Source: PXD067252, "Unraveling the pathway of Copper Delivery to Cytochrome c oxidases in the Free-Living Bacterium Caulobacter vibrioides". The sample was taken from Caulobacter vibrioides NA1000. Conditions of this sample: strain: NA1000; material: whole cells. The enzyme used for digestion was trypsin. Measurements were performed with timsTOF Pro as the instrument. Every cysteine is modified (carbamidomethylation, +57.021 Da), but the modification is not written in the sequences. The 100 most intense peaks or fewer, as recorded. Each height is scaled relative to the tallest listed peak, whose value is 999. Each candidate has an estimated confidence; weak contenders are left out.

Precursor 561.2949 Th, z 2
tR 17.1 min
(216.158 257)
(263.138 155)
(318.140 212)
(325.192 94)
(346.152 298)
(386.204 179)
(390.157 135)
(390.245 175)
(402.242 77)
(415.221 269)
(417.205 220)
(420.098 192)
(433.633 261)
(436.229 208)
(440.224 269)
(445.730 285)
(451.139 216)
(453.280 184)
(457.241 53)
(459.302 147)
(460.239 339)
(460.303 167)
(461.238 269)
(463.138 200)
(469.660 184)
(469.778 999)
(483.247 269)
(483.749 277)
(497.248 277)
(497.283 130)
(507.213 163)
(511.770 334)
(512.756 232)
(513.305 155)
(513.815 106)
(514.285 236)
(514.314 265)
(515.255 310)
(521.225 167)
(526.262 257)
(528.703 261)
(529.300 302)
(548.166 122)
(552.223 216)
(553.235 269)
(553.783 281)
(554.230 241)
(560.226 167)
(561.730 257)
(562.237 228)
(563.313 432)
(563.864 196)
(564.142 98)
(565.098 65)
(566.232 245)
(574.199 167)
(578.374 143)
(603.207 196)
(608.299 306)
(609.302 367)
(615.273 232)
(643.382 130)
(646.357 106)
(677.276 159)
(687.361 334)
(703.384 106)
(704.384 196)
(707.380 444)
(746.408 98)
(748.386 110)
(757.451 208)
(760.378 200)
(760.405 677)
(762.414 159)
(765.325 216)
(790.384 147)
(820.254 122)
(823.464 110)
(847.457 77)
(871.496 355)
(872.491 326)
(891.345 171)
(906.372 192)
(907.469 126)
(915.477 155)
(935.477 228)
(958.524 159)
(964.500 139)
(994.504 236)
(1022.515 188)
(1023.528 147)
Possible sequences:
  VSDIVDAM[+15.9949]KK 0.90
Modified residues: oxidation on M8 | Molecular formula: C47H84N12O17S | Precursor error: -4.1 ppm | Intensity explained: 10% | Bond coverage: 4 of 9 | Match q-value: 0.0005 | Protein match: DNA topoisomerase 1 (topA, A0A0H3CA12) | Organism: Caulobacter vibrioides | Neutral mass: 1120.575 Da | Order taken from the database: D3-I4, D6-K10
Identified fragments: 415.22 = b4, 511.77 = y9^2, 514.29 = b5, 608.30 = y5, 707.38 = y6, 935.48 = y8, 1022.52 = y9